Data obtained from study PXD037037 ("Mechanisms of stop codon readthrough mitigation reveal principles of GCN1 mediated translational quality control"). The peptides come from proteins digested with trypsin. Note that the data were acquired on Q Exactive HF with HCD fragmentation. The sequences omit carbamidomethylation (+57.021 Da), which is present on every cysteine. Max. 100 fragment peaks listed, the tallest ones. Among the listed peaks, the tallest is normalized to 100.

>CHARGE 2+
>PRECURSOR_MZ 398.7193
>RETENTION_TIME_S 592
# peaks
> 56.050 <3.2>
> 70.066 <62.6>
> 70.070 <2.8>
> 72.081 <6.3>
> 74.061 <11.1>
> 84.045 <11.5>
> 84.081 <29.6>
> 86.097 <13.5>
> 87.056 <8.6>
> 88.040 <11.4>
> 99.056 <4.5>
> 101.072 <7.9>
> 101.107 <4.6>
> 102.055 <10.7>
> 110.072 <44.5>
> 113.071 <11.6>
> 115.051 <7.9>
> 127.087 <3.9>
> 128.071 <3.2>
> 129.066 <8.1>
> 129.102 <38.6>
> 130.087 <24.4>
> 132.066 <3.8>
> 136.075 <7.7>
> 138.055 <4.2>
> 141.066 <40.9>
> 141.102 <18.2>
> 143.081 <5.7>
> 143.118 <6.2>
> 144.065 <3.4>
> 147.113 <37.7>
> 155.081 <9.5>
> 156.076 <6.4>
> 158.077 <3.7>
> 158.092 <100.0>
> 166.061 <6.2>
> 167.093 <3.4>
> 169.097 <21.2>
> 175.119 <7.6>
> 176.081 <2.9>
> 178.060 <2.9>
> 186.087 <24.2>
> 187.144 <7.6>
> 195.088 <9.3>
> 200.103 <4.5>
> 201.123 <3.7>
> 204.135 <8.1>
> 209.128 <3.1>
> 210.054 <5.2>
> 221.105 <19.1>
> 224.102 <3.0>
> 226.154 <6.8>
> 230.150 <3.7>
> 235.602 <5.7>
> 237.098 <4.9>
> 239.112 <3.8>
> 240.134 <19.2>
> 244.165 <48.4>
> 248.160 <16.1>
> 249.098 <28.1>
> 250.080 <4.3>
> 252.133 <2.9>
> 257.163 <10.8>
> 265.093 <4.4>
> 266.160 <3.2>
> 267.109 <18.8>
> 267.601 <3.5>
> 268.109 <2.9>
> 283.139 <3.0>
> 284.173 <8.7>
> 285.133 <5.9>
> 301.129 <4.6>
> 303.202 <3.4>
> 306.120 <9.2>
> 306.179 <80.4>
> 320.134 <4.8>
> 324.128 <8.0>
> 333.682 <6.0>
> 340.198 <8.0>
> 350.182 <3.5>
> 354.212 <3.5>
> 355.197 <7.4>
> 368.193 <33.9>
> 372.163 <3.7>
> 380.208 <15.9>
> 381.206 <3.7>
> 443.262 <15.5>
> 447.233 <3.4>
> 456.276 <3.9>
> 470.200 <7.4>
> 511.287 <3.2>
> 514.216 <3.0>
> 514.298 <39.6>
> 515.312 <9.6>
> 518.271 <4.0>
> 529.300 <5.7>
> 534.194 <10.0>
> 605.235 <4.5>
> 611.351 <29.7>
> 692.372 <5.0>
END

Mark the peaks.
147.11 → y1 +K
244.17 → y2 +P
443.26 → y4 +AQ
514.30 → y5 +A
611.35 → y6 +P
306.18 → y6^2
186.09 → b2 +NA
283.14 → b3 +P
129.10 → y1-18
130.09 → y1-17
226.15 → y2-18
354.21 → y3-18
355.20 → y3-17
87.06 → a1
158.09 → a2
240.13 → int(APA)
368.19 → int(PAAQ)
70.07 → immonium P
84.05 → immonium Q-17
84.08 → immonium K-17
101.07 → immonium Q
101.11 → immonium K

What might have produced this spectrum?
NAPAAQPK
Est. probability: 95%
Other contenders: none in contention

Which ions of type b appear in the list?
b2 and b3.

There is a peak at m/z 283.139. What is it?
The m/z 283.139 peak is b3, meaning the first 3 residues (NAP), charge 1+.

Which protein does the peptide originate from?
Serine/threonine-protein phosphatase PP1-beta (gsp-2, P48727, Caenorhabditis elegans), residues 321 to 328.

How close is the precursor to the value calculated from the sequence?
With a calculated m/z of 398.7192, the error comes to +0.2 ppm.